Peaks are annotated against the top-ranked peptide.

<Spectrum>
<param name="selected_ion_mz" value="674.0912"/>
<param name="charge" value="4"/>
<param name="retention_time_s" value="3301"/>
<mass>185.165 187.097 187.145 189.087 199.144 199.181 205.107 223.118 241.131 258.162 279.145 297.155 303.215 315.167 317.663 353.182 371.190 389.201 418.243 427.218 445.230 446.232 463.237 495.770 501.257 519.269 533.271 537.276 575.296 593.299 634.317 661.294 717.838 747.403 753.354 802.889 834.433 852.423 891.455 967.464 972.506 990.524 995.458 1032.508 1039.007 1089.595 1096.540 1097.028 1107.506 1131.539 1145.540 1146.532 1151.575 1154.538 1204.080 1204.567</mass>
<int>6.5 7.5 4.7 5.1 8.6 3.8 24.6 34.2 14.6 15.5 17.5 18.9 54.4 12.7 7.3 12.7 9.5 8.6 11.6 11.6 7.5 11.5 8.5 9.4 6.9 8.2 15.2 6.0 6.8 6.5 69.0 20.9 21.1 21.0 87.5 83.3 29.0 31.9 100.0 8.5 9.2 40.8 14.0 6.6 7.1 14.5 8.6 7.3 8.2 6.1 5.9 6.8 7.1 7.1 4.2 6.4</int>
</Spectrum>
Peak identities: 303.215 [y2 +KR] | 418.243 [y3 +D] | 533.271 [y4 +D] | 634.317 [y5 +T] | 317.663 [y5^2+] | 747.403 [y6 +I] | 834.433 [y7 +S] | 891.455 [y8 +G] | 446.232 [y8^2+] | 990.524 [y9 +V] | 495.770 [y9^2+] | 1089.595 [y10 +V] | 995.458 [b8] | 661.294 [b11^2+ +PND] | 717.838 [b12^2+ +I] | 753.354 [b13^2+ +A] | 802.889 [b14^2+ +V] | 852.423 [b15^2+ +V] | 972.506 [y9-H2O] | 967.464 [a8] | 199.144 [internal VV]
Top candidate: LQYHMANHPNDIAVVVGSITDDKR
Probability: 99%
Modified residues: none | Molecular formula: C116H185N35O37S | Calculated monoisotopic mass: 2692.3391 Da | Mass error: -1.3 ppm | Intensity explained: 66% | Bond coverage: 13 of 23 | From protein: 60S ribosomal protein L18-2, putative (PF3D7_1341300, C0H5G3) | Species: Plasmodium falciparum | Stretches of unproven order: L1-H8, P9-D11, K23-R24

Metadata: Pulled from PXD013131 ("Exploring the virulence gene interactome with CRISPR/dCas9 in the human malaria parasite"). Sample organism: Plasmodium falciparum 3D7. Experimental condition: strain: 3D7. Digestion protease: trypsin. Spectra were recorded on Q Exactive HF-X using HCD fragmentation.